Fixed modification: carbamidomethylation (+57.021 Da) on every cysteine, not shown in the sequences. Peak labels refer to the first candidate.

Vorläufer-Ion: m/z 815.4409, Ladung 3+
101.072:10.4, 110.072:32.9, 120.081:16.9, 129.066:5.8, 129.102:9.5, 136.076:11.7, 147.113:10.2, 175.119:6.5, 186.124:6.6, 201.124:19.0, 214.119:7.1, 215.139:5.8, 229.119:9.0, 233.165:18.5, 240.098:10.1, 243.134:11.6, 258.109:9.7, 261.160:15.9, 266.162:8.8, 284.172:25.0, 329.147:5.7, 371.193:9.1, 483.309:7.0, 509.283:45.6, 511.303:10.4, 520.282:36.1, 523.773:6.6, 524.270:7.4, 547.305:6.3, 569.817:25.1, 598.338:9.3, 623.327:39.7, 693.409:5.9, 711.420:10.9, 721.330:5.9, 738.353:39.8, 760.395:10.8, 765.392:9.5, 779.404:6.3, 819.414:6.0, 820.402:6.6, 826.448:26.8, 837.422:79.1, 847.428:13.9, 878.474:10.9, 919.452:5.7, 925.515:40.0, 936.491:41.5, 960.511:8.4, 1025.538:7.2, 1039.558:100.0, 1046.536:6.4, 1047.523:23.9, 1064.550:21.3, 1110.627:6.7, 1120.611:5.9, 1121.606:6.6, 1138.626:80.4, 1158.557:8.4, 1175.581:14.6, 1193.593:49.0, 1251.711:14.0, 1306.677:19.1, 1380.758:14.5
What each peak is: y1 (147.113), y2 (284.172), y4 (509.283), y5 (623.327), y6 (738.353), y7 (837.422), y8 (936.491), y9 (1064.550), y10 (1193.593), y11 (1306.677), y13(2+) (760.395), b2 (261.160), b4 (511.303), b5 (598.338), b6 (711.420), b7 (826.448), b8 (925.515), b9 (1039.558), b9(2+) (520.282), b10 (1138.626), b10(2+) (569.817), b11 (1251.711), b12 (1380.758), y1-H2O (129.102), y2-H2O (266.162), y6-NH3 (721.330), y7-H2O (819.414), y7-NH3 (820.402), y9-H2O (1046.536), y9-NH3 (1047.523), y9-H2O(2+) (523.773), y9-NH3(2+) (524.270), y10-H2O (1175.581), b6-H2O (693.409), b10-H2O (1120.611), b10-NH3 (1121.606), a2 (233.165), a4 (483.309), a10 (1110.627), int(VN-CO) (186.124), int(SL) (201.124), int(VN) (214.119), int(IQ[Deamidated]-CO) (215.139), int(LD) (229.119), int(IQ[Deamidated]) (243.134), int(Q[Deamidated]Q) (258.109), int(DVN) (329.147), int(IQ[Deamidated]Q) (371.193), Imm-Q (101.072), Imm-H (110.072), Imm-F (120.081)
Matches: {"IFIHSLDVNVIQ[Deamidated]QVVDNPQHK": "very high, 99%"}
Modified residues: deamidation on Q12
Calculated mass: 2443.2860 Da
Explained intensity: 90%
Bond coverage: 17 of 20
Protein match: BPI fold-containing family A member 2 (BPIFA2, Q96DR5)
Residues: 222-242
Organism: Homo sapiens
Residues the ladder does not order: I1-F2, I3-H4, P18-Q19

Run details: The specimen is from Homo sapiens. Sample conditions: material: stimulated saliva; extract: LysC and trypsin digest; method: nano-LC C18 reversed phase, Q Exactive HF, top12 DDA HCD. Proteolysis: trypsin. The peptide ions were fragmented by HCD.